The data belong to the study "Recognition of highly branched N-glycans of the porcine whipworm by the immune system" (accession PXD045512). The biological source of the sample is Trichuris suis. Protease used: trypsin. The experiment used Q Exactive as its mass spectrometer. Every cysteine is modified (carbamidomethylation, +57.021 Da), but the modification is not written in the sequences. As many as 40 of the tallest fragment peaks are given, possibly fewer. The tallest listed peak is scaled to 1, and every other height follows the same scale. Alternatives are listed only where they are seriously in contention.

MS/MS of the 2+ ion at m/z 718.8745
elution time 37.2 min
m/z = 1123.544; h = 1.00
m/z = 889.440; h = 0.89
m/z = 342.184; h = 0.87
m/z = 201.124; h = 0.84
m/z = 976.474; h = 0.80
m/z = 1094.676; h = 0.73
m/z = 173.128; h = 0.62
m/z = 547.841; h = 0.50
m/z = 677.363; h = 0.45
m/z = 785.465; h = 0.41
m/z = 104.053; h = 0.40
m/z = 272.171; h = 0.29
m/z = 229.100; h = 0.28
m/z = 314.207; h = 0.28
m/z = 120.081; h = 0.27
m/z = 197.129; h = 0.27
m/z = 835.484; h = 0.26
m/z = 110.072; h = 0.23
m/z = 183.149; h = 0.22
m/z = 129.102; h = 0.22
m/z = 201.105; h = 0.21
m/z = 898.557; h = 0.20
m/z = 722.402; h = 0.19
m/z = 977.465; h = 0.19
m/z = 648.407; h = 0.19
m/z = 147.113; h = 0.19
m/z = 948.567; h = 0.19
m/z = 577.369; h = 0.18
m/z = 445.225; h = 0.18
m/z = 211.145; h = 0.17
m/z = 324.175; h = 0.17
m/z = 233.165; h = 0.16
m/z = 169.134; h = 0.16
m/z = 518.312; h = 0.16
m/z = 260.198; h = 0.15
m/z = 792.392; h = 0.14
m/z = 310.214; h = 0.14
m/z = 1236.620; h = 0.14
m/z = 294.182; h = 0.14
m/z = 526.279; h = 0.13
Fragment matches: 272.17 = y2; 677.36 = y5; 792.39 = y6; 445.23 = y7++; 976.47 = y8; 1123.54 = y9; 1236.62 = y10; 201.12 = b2; 314.21 = b3; 889.44 = b8; 173.13 = a2; 183.15 = IP-CO internal; 211.15 = IP internal; 120.08 = imm. F
Possible peptides:
* SLIFSPDEYIPR (99%)
Precursor error: -0.2 ppm; Matched intensity: 48%; Measured neutral mass: 1435.734 Da; Residues the ladder does not order: S1-L2, Y9-I10, P11-R12
Probable co-eluting peptide: MPLPVIHAFGILK/2 at m/z 718.43, with 147.11 = y1; 229.10 = b2; 260.20 = y2; 342.18 = b3; 577.37 = y5; 648.41 = y6; 785.47 = y7; 898.56 = y8; 1094.68 = y10